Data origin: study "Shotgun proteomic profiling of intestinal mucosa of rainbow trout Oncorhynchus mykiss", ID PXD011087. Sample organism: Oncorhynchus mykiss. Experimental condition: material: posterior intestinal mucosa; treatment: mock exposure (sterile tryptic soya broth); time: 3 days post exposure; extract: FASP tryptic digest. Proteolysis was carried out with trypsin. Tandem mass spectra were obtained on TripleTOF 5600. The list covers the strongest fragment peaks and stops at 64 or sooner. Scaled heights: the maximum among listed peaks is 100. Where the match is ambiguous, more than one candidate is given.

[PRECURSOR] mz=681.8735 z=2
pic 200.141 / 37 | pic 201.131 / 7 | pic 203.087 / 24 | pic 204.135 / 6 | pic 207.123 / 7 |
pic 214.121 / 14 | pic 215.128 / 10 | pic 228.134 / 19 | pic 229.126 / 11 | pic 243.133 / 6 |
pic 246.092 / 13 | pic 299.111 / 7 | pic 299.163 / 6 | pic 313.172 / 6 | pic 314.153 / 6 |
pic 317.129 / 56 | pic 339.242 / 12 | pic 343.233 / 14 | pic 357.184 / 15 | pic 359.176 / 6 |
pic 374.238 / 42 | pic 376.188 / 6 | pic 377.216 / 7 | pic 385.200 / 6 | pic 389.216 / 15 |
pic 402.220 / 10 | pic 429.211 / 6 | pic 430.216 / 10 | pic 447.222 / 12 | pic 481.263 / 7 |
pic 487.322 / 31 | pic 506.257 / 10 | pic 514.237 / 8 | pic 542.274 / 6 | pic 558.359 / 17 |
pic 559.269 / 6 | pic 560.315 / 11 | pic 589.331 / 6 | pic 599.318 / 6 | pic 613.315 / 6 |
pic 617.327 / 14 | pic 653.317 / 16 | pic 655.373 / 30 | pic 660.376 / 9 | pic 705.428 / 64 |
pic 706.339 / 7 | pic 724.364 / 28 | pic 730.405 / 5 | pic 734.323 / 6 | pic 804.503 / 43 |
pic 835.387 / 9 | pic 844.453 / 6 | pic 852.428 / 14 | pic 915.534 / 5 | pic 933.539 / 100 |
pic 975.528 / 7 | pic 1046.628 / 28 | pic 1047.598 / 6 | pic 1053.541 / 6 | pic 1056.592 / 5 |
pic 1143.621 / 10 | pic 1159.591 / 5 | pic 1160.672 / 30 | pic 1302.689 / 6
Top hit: AMNIEVFAIGIGK (prob. 99%)
Mods: none | Molecular formula: C62H103N15O17S | Monoisotopic mass: 1361.7377 Da | Precursor error: -3.9 ppm | Intensity explained: 60% | Order not fixed by the main ion series: A1-M2, G10-I11, G12-K13
Assignments: internal-NI-CO 200.141, b2 203.087, y2 204.135, internal-NI 228.134, internal-IE 243.133, internal-MN 246.092, b3-H2O 299.111, b3 317.129, internal-MNI 359.176, y4 374.238, internal-EVF 376.188, a4 402.220, b4 430.216, internal-EVFA 447.222, y5 487.322, y6 558.359, y7 705.428, y8 804.503, y9-H2O 915.534, y9 933.539, y10 1046.628, y11-NH3 1143.621, y11 1160.672